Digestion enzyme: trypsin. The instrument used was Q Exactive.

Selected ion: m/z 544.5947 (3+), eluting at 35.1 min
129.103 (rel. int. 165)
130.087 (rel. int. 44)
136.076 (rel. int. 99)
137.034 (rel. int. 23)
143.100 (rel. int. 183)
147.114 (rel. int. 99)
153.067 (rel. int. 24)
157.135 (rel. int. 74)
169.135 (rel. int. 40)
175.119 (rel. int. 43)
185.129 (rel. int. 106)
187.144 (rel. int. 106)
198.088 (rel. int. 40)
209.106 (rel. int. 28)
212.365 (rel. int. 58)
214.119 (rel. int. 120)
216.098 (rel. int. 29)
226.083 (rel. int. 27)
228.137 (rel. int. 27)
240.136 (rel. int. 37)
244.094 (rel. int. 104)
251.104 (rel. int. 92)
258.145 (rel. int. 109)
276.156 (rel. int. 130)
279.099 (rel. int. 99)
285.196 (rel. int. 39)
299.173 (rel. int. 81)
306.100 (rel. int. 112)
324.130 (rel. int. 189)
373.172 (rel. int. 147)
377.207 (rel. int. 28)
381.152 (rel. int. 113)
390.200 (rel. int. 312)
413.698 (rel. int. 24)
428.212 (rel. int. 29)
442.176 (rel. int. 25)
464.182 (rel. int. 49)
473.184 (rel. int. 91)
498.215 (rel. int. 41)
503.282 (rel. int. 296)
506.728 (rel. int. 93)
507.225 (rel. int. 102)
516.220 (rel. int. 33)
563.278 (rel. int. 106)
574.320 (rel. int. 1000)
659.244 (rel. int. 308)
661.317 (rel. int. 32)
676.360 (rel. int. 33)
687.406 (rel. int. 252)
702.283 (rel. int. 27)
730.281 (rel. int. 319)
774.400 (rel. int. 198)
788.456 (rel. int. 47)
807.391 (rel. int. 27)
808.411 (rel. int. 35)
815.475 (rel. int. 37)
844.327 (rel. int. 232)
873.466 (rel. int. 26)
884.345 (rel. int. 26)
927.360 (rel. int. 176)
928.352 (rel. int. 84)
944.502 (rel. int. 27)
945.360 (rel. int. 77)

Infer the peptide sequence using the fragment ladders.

The precursor is at m/z 544.5947, its charge is 3+, and its neutral mass is 1630.762 Da.

y ladder as read from the C-terminus, with water plus a proton (19.018) as the base:
y1 147.114: +128.096 = K
y2 276.156: +129.042 = E
y3 390.200: +114.044 = N
y4 503.282: +113.082 = L/I
y5 574.320: +71.038 = A
y6 687.406: +113.086 = L/I
y7 788.456: +101.050 = T
Delta (MH+ - last y): 843.31 = residues left unassigned

b fragments, read from the N-terminus, starting with one proton (1.007):
b(n) 324.130: +323.123 = possibly H + W
b(n) 381.152: +57.022 = G
b(n) 659.244: +278.092 = possibly D + Y, or F + M, or M + M(+15.99)
b(n) 730.281: +71.037 = A
b(n) 844.327: +114.046 = N
b(n) 945.360: +101.033 = T

Partial sequence: {323.123}G{278.092}ANTLALNEK. I and L are not distinguished.

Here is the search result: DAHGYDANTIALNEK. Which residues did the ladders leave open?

DAH weighs 323.123, for the gap of 323.123.
YD weighs 278.090, for the gap of 278.092.
Total: 1630.759 Da calculated, 1630.762 Da from the precursor.

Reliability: 99%
What each peak is: 574.320 y5, 730.281 b7, 390.200 y3, 659.244 b6, 503.282 y4, 687.406 y6, 844.327 b8, 324.130 b3, 927.360 b9-H2O, 129.103 y1-H2O, 373.172 y3-NH3, 276.156 y2, 381.152 b4, 258.145 y2-H2O, 185.129 int. IA, 244.094 int. NE, 136.076 Y immonium, 147.114 y1, 279.099 int. YD, 251.104 int. YD-CO, 473.184 b9++, 928.352 b9-NH3, 299.173 int. ALN, 945.360 b9, 157.135 int. IA-CO, 464.182 b9-H2O++, 788.456 y7, 130.087 y1-NH3, 198.088 int. NT-H2O, 428.212 int. ALNE, 216.098 int. NT, 702.283 a7, 226.083 int. NE-H2O, 228.137 int. LN
Likely co-fragmented peptide: AAAVLEEEVR (2+, m/z 543.79): 175.119 y1, 214.119 b3, 661.317 y5, 774.400 y6, 873.466 y7, 944.502 y8